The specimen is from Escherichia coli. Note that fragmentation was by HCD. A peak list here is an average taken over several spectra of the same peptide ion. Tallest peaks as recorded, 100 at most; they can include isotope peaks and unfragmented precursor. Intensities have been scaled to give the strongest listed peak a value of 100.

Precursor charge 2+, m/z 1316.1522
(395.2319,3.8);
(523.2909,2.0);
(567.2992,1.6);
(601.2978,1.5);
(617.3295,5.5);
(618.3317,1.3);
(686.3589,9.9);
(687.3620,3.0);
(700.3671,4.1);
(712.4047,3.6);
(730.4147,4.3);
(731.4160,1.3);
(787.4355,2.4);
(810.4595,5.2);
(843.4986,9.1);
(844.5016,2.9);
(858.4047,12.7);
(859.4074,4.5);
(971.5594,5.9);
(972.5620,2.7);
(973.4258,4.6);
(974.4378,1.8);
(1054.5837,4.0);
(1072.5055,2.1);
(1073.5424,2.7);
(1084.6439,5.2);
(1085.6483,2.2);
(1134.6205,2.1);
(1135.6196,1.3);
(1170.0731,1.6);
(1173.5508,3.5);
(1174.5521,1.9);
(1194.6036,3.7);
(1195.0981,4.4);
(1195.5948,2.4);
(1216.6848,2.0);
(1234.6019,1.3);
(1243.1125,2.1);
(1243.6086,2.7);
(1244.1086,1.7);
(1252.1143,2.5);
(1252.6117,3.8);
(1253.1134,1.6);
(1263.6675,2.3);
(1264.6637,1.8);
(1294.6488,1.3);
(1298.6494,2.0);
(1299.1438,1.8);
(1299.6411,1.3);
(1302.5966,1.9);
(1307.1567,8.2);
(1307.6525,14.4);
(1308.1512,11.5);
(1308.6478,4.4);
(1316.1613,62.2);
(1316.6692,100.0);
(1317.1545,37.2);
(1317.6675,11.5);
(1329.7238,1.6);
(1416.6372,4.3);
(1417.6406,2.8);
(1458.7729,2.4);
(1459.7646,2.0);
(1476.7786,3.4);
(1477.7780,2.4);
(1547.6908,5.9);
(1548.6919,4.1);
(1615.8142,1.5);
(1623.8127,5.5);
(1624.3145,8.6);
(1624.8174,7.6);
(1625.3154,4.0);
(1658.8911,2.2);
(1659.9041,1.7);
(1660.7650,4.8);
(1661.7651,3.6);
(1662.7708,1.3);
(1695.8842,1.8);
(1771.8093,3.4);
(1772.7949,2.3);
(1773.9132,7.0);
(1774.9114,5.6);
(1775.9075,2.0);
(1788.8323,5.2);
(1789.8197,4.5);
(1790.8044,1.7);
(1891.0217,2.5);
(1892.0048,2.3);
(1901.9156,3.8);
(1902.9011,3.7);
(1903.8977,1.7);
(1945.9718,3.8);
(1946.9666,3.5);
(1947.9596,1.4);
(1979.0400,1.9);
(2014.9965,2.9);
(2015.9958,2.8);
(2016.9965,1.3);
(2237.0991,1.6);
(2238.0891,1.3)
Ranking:
- KDTSGKLIQLMNETVDGDYQTFK 99%
Elemental formula: C114H183N29O40S
Calculated monoisotopic mass: 2630.2898 Da
Cleavages seen: 17 of 22
Protein match: Pyruvate dehydrogenase E1 component (aceE, P0AFG8)
Order not shown by the fragments: T3-K6, G17-D18, T21-F22
Fragment annotation: 395.2319 = y3, 523.2909 = y4, 617.3295 = b6, 618.3317 = b6 iso1, 686.3589 = y5, 687.3620 = y5 iso1, 712.4047 = b7-H2O, 730.4147 = b7, 731.4160 = b7 iso1, 843.4986 = b8, 844.5016 = b8 iso1, 858.4047 = y7, 859.4074 = y7 iso1, 971.5594 = b9, 972.5620 = b9 iso1, 973.4258 = y8, 974.4378 = y8 iso1, 1072.5055 = y9, 1084.6439 = b10, 1085.6483 = b10 iso1, 1173.5508 = y10, 1174.5521 = y10 iso1, 1194.6036 = y21++, 1195.0981 = y21++ iso1, 1195.5948 = y21++ iso2, 1234.6019 = b22-NH3++, 1243.1125 = b22++, 1243.6086 = b22++ iso1, 1244.1086 = b22++ iso2, 1252.1143 = y22++, 1252.6117 = y22++ iso1, 1253.1134 = y22++ iso2, 1302.5966 = y11, 1307.1567 = precursor-H2O++, 1307.6525 = precursor-NH3++, 1308.1512 = precursor-NH3++ iso1, 1308.6478 = precursor-NH3++ iso2, 1316.1613 = precursor++, 1316.6692 = precursor++ iso1, 1317.1545 = precursor++ iso2, 1317.6675 = precursor++ iso3, 1329.7238 = b12, 1416.6372 = y12, 1417.6406 = y12 iso1, 1458.7729 = b13, 1459.7646 = b13 iso1, 1547.6908 = y13, 1548.6919 = y13 iso1, 1658.8911 = b15, 1659.9041 = b15 iso1, 1660.7650 = y14, 1661.7651 = y14 iso1, 1662.7708 = y14 iso2, 1771.8093 = y15-NH3, 1772.7949 = y15-NH3 iso1, 1773.9132 = b16, 1774.9114 = b16 iso1, 1775.9075 = b16 iso2, 1788.8323 = y15, 1789.8197 = y15 iso1, 1790.8044 = y15 iso2, 1901.9156 = y16, 1902.9011 = y16 iso1, 1903.8977 = y16 iso2, 1945.9718 = b18, 1946.9666 = b18 iso1, 1947.9596 = b18 iso2, 2014.9965 = y17, 2015.9958 = y17 iso1, 2016.9965 = y17 iso2, 2237.0991 = b20, 2238.0891 = b20 iso1